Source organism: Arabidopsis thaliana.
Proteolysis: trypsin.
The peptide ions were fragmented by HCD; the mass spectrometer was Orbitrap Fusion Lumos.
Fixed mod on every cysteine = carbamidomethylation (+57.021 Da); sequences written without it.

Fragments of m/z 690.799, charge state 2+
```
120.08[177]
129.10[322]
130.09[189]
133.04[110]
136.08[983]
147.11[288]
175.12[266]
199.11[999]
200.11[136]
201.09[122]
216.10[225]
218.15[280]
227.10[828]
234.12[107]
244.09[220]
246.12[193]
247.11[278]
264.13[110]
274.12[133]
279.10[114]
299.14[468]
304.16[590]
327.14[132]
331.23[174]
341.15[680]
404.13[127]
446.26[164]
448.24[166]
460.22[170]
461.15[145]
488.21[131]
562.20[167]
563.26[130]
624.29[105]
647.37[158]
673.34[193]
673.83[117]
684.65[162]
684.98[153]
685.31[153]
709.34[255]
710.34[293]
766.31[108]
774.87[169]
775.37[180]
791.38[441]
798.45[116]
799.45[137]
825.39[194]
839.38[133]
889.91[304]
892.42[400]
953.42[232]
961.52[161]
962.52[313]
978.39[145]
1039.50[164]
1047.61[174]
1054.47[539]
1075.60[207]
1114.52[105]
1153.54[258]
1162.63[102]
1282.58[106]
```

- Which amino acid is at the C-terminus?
  R (arginine).

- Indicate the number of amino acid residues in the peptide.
  10 amino acid residues.

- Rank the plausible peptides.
  YYTNEFDLCR (prob. 99%)

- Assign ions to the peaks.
  120.08 -> Imm-F, 133.04 -> Imm-C(cam), 136.08 -> Imm-Y, 175.12 -> y1, 299.14 -> a2, 327.14 -> b2, 448.24 -> y3, 563.26 -> y4, 710.34 -> y5, 839.38 -> y6, 953.42 -> y7, 1054.47 -> y8